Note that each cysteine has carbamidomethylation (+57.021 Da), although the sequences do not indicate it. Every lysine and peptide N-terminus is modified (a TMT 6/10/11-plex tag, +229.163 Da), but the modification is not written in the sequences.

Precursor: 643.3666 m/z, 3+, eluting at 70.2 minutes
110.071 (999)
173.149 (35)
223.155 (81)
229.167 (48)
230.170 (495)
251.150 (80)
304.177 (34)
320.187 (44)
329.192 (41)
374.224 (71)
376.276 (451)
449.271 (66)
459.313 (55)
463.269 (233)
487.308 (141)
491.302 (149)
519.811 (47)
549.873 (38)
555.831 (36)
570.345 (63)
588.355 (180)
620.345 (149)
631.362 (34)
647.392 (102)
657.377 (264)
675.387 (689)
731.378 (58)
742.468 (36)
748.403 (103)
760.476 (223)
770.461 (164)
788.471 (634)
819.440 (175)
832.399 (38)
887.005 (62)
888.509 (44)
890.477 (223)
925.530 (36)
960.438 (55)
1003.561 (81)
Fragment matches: y1 376.276; y2 491.302; y3 620.345; y4 748.403; y5 819.440; y6 890.477; y7 1003.561; b2 374.224; b3 487.308; b4 588.355; b5 675.387; b6 788.471; b7 925.530; b7++ 463.269; b8++ 519.811; y4-NH3 731.378; b4-H2O 570.345; b5-H2O 657.377; b6-H2O 770.461; a3 459.313; a5 647.392; a6 760.476; internal-LH-CO 223.155; internal-LH 251.150; Imm-H 110.071; cleaved tag 230.170
Shortlist:
#1 SGLTSLHLAAQEDK | almost certain, 99%
Mass error: -0.0 ppm; Explained intensity: 91%; Backbone bonds with an ion: 12 of 13; Taxon: Mus musculus; Precursor neutral mass: 1927.078 Da; Order not shown by the fragments: S1-G2

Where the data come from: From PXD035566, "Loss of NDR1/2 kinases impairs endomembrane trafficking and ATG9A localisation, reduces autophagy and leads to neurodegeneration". The analysed material came from Mus musculus. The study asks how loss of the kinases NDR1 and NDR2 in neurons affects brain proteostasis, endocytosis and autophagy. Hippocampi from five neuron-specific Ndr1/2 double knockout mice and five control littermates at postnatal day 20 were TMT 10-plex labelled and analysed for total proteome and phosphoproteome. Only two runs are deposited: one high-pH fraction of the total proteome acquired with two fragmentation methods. The sample: strain: C57BL/6J background; material: hippocampus; time: postnatal day 20; extract: total proteome (phospho-enrichment flow-through), high-pH reversed-phase fraction; tmt mix: 5 control and 5 Ndr1/2 double knockout hippocampi; fraction: high-pH fraction 4. The enzyme used for digestion was trypsin. Recorded with HCD fragmentation (instrument: Orbitrap Eclipse).